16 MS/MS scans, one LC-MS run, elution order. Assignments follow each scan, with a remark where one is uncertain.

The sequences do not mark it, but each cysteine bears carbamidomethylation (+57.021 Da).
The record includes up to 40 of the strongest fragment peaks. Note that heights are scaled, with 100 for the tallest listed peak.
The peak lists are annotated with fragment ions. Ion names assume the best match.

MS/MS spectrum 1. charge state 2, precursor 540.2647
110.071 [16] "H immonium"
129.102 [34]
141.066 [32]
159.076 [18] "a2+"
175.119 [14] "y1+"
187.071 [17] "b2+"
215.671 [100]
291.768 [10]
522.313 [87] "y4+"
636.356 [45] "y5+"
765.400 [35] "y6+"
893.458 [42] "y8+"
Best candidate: GEGAENPHIR (99%)

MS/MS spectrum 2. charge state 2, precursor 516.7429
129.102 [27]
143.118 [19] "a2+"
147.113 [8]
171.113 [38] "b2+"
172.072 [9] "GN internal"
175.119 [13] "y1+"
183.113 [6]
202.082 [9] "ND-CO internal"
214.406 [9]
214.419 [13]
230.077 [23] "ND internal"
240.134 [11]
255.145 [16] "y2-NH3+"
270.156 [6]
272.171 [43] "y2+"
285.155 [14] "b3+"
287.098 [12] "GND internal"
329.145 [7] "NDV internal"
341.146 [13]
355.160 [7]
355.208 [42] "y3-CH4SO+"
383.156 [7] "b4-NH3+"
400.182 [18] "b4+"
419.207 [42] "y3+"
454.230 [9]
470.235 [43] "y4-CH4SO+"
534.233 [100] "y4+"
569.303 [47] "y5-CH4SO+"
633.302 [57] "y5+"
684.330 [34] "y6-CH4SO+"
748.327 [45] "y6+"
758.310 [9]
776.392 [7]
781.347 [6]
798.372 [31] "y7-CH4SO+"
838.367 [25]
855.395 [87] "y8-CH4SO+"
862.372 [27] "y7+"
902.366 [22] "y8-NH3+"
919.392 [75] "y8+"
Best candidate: LGNDVDM[Oxidation]PR (99%)

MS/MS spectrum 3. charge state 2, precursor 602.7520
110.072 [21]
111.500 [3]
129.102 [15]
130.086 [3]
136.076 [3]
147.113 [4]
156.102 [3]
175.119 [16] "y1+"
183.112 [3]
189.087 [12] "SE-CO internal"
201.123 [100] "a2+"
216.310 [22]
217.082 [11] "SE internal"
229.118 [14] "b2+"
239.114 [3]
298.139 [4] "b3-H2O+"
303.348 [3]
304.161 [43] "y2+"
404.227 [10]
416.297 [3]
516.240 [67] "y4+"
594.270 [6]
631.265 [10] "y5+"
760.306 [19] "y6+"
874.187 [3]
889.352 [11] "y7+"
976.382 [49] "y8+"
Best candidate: DISEEDPDER (99%)

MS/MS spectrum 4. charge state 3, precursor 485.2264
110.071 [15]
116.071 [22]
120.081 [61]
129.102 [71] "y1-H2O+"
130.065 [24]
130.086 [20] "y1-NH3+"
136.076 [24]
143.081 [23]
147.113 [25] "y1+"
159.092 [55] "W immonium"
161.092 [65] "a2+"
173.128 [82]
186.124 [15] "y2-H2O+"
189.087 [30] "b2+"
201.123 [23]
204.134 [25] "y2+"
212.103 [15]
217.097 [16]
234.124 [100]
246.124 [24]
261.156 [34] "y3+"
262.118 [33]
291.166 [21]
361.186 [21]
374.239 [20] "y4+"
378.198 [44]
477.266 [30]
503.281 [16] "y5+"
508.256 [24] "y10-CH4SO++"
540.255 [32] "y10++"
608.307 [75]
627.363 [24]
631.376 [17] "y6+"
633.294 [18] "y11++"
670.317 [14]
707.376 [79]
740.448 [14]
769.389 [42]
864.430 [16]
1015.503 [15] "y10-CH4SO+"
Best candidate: TSWDDAM[Oxidation]KEIGGK (99%)
Probable second peptide in the scan: NFVMVSSGK, 2+, precursor 484.75. Ions: b2+ = 262.118, y3+ = 291.166, b3+ = 361.186, y4+ = 378.198, y5+ = 477.266, y6+ = 608.307, y7+ = 707.376

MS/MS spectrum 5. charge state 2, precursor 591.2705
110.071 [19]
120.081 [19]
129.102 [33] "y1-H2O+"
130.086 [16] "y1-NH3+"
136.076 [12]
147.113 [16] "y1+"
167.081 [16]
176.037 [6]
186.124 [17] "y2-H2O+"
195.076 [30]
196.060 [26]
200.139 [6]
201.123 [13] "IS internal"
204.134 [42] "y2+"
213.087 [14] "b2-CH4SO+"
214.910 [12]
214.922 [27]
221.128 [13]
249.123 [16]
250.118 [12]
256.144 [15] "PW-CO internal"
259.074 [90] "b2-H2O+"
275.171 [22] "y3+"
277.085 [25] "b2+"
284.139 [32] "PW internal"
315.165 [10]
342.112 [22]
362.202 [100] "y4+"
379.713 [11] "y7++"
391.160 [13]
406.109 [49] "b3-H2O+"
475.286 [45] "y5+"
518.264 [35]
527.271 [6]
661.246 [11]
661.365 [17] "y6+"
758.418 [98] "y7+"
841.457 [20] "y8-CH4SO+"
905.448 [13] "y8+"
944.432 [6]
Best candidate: EM[Oxidation]M[Oxidation]PWISAGK (99%)

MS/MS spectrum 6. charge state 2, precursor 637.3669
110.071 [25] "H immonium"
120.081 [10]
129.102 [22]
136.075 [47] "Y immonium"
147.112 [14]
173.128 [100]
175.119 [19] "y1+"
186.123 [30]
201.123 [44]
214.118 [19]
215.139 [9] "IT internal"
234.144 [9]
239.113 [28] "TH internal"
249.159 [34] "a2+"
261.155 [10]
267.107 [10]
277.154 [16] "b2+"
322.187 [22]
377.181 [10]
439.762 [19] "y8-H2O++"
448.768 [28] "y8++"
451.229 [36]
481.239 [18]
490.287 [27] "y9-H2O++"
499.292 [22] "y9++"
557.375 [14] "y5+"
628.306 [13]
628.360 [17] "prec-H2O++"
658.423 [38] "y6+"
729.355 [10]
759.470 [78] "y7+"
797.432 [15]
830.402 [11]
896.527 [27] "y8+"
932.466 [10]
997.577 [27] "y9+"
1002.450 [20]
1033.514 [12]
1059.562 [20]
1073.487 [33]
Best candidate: YITHTTGVILR (50%) / YLTHTTGVILR (50%)

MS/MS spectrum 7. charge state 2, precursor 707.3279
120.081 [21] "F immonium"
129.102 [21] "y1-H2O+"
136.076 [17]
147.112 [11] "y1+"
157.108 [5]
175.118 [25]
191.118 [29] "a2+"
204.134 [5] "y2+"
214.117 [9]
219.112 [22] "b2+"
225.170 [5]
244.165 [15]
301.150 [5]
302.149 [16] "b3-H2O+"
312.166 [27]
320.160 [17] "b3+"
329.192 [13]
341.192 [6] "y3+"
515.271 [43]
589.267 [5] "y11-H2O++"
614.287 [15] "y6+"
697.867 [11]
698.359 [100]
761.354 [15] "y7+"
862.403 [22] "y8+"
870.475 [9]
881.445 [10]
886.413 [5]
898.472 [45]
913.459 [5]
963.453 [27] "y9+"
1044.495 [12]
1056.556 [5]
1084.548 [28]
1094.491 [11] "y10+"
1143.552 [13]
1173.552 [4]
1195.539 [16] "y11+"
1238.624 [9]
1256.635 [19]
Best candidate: AFTMTTFGESHGK (99%)

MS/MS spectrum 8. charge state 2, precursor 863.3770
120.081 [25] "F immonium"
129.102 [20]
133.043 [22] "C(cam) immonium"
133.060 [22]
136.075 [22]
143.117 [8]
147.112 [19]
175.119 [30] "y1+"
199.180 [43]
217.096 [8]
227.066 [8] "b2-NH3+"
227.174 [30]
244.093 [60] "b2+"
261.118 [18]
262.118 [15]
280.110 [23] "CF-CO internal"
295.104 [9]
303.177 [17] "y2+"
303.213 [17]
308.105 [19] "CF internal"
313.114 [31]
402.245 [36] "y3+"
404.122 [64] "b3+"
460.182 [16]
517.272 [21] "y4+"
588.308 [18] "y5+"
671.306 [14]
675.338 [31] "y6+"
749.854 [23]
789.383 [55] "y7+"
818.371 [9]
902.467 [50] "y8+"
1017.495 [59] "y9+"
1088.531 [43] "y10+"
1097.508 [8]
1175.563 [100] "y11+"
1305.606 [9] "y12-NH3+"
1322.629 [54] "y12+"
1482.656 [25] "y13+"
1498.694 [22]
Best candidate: DQCFSADLNSADVQR (99%)

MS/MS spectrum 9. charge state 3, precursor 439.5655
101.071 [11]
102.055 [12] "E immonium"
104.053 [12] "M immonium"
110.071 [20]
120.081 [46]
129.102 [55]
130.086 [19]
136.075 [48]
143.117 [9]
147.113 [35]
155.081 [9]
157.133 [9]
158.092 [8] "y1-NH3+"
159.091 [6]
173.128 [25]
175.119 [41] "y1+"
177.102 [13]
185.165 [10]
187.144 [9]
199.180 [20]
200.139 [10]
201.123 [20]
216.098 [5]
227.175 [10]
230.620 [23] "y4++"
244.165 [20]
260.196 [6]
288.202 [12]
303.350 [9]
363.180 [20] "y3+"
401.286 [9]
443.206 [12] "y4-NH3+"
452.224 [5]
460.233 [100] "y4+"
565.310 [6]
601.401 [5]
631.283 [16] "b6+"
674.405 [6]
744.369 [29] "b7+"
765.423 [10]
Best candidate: KMANEGLIPGMR (90%)

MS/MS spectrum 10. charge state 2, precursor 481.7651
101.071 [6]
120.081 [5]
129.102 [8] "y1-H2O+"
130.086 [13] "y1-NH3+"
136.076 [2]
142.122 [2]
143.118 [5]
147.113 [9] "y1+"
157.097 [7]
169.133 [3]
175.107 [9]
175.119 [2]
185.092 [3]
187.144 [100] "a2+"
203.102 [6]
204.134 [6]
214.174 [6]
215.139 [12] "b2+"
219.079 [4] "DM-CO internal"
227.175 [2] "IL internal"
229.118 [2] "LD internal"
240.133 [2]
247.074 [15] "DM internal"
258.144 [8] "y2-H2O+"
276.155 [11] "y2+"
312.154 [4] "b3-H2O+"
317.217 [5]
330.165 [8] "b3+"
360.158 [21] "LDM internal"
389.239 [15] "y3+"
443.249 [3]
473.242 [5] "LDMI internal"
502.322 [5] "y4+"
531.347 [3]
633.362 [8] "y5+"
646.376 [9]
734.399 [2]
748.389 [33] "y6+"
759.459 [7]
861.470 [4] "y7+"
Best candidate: TLDMILEK (99%)

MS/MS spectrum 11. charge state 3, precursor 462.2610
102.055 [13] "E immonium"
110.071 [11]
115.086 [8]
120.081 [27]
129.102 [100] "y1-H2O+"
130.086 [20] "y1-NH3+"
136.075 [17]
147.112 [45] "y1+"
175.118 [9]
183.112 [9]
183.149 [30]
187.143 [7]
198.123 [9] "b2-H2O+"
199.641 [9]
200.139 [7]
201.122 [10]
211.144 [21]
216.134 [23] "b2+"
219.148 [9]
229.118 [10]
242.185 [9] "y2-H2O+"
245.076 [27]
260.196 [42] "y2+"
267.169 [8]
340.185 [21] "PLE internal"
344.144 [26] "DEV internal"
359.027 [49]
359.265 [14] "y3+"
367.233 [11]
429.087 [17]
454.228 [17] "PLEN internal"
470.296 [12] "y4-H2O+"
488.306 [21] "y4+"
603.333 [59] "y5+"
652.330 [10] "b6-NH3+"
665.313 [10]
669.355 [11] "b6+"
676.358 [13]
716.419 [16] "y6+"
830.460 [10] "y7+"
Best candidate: SKPLENLDEVLK (99%)

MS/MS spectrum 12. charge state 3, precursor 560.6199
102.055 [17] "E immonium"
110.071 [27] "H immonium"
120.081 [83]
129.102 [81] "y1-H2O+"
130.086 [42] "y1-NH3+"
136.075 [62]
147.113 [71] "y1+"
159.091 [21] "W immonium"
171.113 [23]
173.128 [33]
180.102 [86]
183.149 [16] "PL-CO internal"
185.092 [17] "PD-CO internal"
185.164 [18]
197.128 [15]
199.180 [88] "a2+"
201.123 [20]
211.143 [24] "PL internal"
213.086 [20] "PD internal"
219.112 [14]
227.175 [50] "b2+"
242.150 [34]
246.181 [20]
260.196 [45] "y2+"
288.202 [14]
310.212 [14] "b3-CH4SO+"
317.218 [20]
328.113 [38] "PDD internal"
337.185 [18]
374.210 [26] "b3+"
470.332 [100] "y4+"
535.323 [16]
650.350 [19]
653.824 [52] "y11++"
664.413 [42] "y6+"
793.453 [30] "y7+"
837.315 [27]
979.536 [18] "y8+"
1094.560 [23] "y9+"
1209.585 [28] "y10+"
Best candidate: IIM[Oxidation]PDDWEGHPLLK (99%)

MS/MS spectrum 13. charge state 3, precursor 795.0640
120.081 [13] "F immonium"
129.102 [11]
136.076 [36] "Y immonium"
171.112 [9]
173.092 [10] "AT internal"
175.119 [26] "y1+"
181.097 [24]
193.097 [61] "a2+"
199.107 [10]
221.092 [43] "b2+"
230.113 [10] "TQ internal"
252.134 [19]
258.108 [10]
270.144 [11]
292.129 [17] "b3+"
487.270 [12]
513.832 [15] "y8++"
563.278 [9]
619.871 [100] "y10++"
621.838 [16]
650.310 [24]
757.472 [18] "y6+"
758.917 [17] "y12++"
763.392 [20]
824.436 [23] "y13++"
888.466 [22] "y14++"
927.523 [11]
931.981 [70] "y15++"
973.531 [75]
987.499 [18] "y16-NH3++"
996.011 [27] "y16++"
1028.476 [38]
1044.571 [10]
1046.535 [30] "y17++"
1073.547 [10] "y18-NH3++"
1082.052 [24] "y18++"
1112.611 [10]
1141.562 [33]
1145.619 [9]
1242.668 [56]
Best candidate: GYATQSQMYDPDRIPFPLKR (99%)

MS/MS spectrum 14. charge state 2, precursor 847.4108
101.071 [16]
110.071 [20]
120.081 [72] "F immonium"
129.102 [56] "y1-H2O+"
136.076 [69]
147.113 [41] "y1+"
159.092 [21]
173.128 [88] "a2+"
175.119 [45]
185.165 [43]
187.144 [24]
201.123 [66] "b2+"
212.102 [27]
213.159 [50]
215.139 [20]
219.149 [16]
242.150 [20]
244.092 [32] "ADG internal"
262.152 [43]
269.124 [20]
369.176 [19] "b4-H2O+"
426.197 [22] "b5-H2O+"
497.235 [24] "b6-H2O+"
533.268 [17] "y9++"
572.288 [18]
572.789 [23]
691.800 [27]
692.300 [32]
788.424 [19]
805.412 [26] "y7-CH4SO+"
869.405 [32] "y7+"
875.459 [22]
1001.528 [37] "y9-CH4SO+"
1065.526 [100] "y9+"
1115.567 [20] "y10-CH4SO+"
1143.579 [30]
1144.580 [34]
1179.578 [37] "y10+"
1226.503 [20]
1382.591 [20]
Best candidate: SLADGANPVAM[Oxidation]EFLDK (90%)

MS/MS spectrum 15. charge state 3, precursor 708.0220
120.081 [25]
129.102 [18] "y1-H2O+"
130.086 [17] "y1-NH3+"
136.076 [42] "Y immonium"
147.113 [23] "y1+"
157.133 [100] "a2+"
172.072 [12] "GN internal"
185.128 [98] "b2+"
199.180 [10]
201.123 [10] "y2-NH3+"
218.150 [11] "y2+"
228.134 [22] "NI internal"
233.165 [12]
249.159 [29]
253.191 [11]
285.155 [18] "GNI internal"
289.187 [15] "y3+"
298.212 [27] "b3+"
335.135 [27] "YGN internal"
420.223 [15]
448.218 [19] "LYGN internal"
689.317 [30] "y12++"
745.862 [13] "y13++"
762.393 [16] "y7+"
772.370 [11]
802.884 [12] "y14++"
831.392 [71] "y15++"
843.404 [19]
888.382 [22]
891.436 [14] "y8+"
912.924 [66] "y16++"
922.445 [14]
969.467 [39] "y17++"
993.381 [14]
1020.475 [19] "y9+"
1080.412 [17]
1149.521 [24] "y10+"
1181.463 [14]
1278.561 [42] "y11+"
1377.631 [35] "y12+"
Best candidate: ALLYGNIVEEEEAMRDAAK (99%)

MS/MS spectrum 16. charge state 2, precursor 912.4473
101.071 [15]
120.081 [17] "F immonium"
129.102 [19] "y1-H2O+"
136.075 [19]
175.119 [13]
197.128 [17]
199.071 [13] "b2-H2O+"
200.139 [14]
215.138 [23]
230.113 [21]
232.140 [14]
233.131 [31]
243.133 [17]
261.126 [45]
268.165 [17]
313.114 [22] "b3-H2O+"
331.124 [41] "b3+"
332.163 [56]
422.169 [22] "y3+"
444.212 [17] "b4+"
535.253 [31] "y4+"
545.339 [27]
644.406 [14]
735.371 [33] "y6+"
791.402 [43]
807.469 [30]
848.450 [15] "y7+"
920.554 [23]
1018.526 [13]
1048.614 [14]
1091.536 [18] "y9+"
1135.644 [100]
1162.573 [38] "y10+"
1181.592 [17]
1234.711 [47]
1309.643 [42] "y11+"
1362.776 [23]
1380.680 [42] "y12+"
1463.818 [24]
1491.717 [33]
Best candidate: DTNIAFANELSILCDK (99%)

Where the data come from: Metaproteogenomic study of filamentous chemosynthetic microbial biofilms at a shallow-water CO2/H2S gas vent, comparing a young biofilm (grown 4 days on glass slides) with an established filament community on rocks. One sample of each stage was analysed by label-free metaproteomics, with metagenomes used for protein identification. Recorded for this sample: organism: microbial mat metagenome (Epsilon- and Gammaproteobacteria); material: filamentous microbial biofilm; setting: shallow-water marine gas vent, about 3 m depth; extract: total protein, Laemmli buffer and urea, in-gel trypsin digest; method: label-free nanoLC-MS/MS, C18, Q Exactive HF, data-dependent acquisition. Protein digestion was performed with trypsin.